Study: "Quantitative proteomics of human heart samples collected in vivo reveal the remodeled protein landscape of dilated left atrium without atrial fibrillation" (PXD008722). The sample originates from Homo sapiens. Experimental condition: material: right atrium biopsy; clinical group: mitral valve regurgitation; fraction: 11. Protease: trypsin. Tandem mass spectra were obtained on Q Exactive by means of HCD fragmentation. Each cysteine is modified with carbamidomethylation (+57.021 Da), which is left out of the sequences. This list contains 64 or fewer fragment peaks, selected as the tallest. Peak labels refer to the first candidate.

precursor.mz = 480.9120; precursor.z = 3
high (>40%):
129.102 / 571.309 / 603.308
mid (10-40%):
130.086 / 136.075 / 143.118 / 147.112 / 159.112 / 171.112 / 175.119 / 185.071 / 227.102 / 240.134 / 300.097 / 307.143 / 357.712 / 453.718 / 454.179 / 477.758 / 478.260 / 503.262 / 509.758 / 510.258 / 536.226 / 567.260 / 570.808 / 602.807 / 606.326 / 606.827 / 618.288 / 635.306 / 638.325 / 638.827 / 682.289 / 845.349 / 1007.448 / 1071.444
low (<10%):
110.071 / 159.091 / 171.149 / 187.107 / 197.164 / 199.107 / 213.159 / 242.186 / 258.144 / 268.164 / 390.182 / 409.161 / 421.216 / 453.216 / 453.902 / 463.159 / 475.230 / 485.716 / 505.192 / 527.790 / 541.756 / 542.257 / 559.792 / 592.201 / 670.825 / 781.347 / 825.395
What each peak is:
147.112 y1
307.143 y2
454.179 y3
567.260 y4
682.289 y5
845.349 y6
1071.444 y8
536.226 y8(2+)
242.186 b2
129.102 y1-18
130.086 y1-17
390.182 y3-64
503.262 y4-64
618.288 y5-64
781.347 y6-64
1007.448 y8-64
136.075 imm Y
Top candidate: KLKPEYDIM(+15.99)CK, almost certain
Modified residues: oxidation on M9 | Formula: C63H105N15O19S2 | Intensity explained: 35% | Cleavages seen: 8 of 10 | Taxon: Homo sapiens | Measured neutral mass: 1439.714 Da | Order not fixed by the main ion series: K1-L2, P4-E5